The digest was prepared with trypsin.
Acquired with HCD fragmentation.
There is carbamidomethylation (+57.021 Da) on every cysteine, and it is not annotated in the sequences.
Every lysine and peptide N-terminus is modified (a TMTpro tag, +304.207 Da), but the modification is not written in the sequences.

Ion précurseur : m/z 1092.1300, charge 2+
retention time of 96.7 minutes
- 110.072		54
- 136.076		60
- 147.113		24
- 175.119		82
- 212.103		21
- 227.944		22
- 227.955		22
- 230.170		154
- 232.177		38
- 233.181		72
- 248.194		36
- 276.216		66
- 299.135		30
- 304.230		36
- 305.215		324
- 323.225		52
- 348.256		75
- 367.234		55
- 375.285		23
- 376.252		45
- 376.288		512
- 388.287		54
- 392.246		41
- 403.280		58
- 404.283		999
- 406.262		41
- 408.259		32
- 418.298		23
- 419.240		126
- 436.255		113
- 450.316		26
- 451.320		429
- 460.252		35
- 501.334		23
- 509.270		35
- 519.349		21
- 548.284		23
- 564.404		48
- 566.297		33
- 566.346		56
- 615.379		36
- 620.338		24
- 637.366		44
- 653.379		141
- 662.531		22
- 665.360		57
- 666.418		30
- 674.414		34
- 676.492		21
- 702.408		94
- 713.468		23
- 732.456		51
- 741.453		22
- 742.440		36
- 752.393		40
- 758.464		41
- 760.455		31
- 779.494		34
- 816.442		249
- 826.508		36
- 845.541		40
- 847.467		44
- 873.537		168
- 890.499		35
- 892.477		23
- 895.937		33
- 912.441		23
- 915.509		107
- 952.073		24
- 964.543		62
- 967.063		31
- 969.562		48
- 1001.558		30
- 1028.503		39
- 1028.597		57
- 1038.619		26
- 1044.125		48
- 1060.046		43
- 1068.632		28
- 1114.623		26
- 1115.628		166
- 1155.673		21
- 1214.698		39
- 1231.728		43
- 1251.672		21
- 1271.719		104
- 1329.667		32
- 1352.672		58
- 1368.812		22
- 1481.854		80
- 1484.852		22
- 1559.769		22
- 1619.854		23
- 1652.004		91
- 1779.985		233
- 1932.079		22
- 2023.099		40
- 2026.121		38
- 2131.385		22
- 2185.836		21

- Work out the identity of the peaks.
  451.320 is y1 +K | 566.346 is y2 +D | 653.379 is y3 +S | 816.442 is y4 +Y | 915.509 is y5 +V | 1028.597 is y6 +L | 1115.628 is y7 +S | 1214.698 is y8 +V | 1271.719 is y9 +G | 1481.854 is y11 +PL | 1779.985 is y15 | 890.499 is y15^2 | 404.283 is b1 +V | 501.334 is b2 +P | 615.379 is b4 +GG | 702.408 is b5 +S | 969.562 is b8 +PLG | 1068.632 is b9 +V | 1155.673 is b10 +S | 376.288 is a1 | 674.414 is a5 | 212.103 is int PGG | 299.135 is int PGGS | 367.234 is int PLGV | 509.270 is int PGGSPL | 136.076 is immonium Y | 305.215 is intact tag

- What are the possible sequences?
  * VPGGSPLGVSLVYSDK (confidence 0.99)